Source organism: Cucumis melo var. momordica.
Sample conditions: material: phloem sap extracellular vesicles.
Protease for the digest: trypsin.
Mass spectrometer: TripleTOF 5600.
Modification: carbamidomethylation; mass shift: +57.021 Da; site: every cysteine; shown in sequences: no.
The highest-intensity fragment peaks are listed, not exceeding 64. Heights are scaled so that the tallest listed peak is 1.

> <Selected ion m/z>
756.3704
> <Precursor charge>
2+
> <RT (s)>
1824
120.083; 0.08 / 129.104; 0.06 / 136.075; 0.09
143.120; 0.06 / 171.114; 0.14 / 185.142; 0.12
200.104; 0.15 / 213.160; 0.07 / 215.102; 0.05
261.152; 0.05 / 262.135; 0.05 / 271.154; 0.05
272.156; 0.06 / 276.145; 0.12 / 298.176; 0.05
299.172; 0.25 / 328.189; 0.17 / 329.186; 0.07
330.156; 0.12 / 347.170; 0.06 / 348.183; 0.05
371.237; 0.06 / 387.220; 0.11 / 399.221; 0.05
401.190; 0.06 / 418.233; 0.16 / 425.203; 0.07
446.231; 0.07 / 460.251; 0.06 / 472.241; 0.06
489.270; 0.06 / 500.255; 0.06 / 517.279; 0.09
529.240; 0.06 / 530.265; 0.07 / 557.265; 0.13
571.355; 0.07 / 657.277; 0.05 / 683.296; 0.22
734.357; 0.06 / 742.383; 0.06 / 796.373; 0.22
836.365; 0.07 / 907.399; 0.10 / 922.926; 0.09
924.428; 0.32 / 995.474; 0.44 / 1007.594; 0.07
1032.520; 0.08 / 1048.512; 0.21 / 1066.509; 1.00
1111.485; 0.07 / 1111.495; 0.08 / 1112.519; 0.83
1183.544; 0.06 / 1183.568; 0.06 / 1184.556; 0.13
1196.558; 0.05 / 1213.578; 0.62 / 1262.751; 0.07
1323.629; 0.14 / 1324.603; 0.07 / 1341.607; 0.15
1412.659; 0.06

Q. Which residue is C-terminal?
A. Lysine, i.e. K.

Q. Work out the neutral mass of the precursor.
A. Result 1510.726 Da; calc: (m/z − 1.00728) × 2.

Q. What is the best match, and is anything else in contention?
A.
1. VAQFAAQLEEYDK - 99%

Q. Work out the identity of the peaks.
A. 120.083 = imm. F, 129.104 = y1-H2O, 136.075 = imm. Y, 143.120 = a2, 171.114 = b2, 200.104 = internal AQ, 262.135 = y2, 299.172 = b3, 347.170 = internal AQF, 425.203 = y3, 500.255 = b5-NH3, 517.279 = b5, 683.296 = y5, 796.373 = y6, 907.399 = y7-NH3, 924.428 = y7, 995.474 = y8, 1048.512 = y9-H2O, 1066.509 = y9, 1196.558 = y10-NH3, 1213.578 = y10, 1323.629 = y11-H2O, 1324.603 = y11-NH3, 1341.607 = y11, 1412.659 = y12

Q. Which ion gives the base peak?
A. The signal at m/z 1066.509 corresponds to y9, namely the last 9 residues (AAQLEEYDK), charge 1+.

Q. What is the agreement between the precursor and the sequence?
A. theoretical_mz=756.3725; error=-2.7 ppm.